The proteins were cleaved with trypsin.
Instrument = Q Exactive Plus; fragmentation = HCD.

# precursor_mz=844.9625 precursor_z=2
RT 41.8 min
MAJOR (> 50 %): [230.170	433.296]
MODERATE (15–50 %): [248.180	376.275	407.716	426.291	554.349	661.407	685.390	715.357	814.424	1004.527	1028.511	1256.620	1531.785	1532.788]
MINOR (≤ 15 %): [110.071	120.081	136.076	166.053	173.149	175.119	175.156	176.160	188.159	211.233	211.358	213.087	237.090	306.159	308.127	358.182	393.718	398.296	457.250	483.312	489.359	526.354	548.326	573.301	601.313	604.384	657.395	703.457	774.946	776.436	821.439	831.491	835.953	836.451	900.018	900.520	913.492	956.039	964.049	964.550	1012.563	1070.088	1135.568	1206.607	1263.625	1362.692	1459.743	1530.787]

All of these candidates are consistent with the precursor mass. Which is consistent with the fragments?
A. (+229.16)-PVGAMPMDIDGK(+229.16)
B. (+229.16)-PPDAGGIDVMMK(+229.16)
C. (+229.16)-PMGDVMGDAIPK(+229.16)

A fits best. Compare the matched b and y ions: 16 for A, 2 for B and 2 for C.

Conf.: 99%
Fragment matches: 230.170 intact tag, 376.275 y1, 398.296 a2, 426.291 b2, 433.296 y2, 483.312 b3, 526.354 a4, 548.326 y3, 554.349 b4, 657.395 a5, 661.407 y4, 685.390 b5, 776.436 y5, 835.953 prec-H2O²⁺, 836.451 prec-NH3²⁺, 1004.527 y7, 1028.511 b8, 1135.568 y8, 1206.607 y9, 1256.620 b10, 1263.625 y10, 1362.692 y11